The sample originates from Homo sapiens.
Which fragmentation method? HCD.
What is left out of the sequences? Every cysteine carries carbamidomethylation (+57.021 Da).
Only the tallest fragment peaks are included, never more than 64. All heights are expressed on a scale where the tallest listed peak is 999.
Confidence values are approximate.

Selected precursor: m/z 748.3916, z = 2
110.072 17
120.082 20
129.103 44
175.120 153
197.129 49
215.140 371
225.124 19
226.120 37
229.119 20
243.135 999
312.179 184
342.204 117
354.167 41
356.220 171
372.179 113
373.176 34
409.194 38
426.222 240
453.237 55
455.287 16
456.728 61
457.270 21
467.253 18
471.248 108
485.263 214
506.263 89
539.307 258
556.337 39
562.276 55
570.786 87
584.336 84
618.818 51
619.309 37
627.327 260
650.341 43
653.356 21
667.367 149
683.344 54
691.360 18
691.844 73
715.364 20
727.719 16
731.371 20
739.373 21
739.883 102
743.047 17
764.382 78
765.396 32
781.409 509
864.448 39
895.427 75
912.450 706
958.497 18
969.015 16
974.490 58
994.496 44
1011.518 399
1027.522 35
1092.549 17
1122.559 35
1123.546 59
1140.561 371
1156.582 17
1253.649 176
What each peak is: y1 +R = 175.120, y2 +H = 312.179, y3 +N = 426.222, y4 +L = 539.307, y5 +Q = 667.367, y6 +N = 781.409, y7 +M = 912.450, y7²⁺ = 456.728, y8 +V = 1011.518, y8²⁺ = 506.263, y9 +E = 1140.561, y9²⁺ = 570.786, y10 +I = 1253.649, y10²⁺ = 627.327, y11²⁺ +E = 691.844, b2 +LE = 243.135, b3 +I = 356.220, b4 +E = 485.263, b5 +V = 584.336, y3-NH3 = 409.194, y5-NH3 = 650.341, y6-NH3 = 764.382, y7-NH3 = 895.427, y8-NH3 = 994.496, y9-H2O = 1122.559, y9-NH3 = 1123.546, y9-NH3²⁺ = 562.276, y10-NH3²⁺ = 618.818, b2-H2O = 225.124, b4-H2O = 467.253, a2 = 215.140, a4 = 457.270, a5 = 556.337, precursor-NH3²⁺ = 739.883, int(EV) = 229.119, int(IEV) = 342.204, int(EIE-H2O) = 354.167, int(EIE) = 372.179, int(EIEV) = 471.248, Imm-H = 110.072
Ranked matches:
1. LEIEVMNQLNHR (99%)
Precursor neutral mass: 1494.769 Da
Stretches of unproven order: none